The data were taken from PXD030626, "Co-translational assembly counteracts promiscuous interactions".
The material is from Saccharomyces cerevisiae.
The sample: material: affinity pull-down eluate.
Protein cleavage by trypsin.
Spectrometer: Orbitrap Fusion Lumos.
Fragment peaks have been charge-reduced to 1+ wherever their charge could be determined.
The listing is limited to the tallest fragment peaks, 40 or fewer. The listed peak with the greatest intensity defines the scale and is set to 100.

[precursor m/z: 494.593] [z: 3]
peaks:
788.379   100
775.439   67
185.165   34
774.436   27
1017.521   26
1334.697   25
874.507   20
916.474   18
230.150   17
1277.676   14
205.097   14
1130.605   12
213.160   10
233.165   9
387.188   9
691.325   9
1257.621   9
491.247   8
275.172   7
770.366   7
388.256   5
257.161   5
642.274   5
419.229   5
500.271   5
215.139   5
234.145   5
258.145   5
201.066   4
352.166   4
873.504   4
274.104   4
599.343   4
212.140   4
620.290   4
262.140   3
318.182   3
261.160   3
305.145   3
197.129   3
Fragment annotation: 262.140: y2, 491.247: y4, 620.290: y5, 691.325: y6, 788.379: y7, 916.474: y8, 1017.521: y9, 1130.605: y10, 1277.676: y11, 1334.697: y12, 205.097: b2, 352.166: b3, 770.366: y7-H2O, 197.129: internal IT-H2O, 212.140: internal TK-H2O, 215.139: internal IT, 230.150: internal TK, 233.165: internal FI-CO, 261.160: internal FI, 318.182: internal GFI, 419.229: internal GFIT, 642.274: internal PAETQD
Leading candidate: FGFITKPAETQDK
Estimated confidence: 99%
Elemental formula: C68H104N16O21 | Calculated monoisotopic mass: 1480.7562 Da | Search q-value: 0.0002 | Protein match: 5'-3' exoribonuclease 1 (XRN1, P22147) | Measured neutral mass: 1480.757 Da | Residues the ladder does not order: T10-Q11, D12-K13